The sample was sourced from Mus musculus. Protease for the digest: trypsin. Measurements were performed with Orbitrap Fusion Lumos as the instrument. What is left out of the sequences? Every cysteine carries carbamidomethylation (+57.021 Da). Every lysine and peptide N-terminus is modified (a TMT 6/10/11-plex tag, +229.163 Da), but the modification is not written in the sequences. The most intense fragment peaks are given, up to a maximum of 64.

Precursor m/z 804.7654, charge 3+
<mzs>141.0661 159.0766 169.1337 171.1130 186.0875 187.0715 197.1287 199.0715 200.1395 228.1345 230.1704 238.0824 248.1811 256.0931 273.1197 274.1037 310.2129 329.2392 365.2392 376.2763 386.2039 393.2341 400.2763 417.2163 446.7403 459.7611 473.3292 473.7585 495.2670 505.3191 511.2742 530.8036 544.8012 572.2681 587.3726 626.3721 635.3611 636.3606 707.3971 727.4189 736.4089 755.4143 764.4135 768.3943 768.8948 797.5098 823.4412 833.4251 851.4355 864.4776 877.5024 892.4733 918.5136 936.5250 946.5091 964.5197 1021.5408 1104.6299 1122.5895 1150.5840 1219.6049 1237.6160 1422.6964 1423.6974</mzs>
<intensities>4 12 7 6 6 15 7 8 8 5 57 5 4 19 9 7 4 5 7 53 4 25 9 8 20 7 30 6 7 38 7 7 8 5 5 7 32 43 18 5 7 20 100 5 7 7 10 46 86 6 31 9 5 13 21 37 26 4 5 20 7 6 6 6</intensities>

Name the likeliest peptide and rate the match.
YIEESIGESANLLGAMEK
Assignment confidence: very strong

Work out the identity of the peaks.
141.0661 = int SA-H2O, 159.0766 = int SA, 171.1130 = int IG, 186.0875 = int AN, 187.0715 = int GE, 200.1395 = int NL-CO, 228.1345 = int NL, 230.1704 = tag ion, 256.0931 = int GES-H2O, 273.1197 = int SAN, 274.1037 = int GES, 365.2392 = a1, 376.2763 = y1, 386.2039 = int SANL, 393.2341 = b1, 505.3191 = y2, 635.3611 = b3, 636.3606 = y3, 707.3971 = y4, 823.4412 = a5, 833.4251 = b5-H2O, 851.4355 = b5, 877.5024 = y6, 936.5250 = a6, 946.5091 = b6-H2O, 964.5197 = b6, 1021.5408 = b7, 1104.6299 = y8, 1122.5895 = a8, 1150.5840 = b8, 1219.6049 = b9-H2O, 1237.6160 = b9, 1422.6964 = b11, 1423.6974 = b11 iso1
Probable second peptide in the scan: VAPEEHPVLLTEAPLNPK, 3+, precursor 804.81. Ions: 400.2763 = b2, 473.3292 = y2, 587.3726 = y3, 626.3721 = b4, 755.4143 = b5, 797.5098 = y5, 892.4733 = b6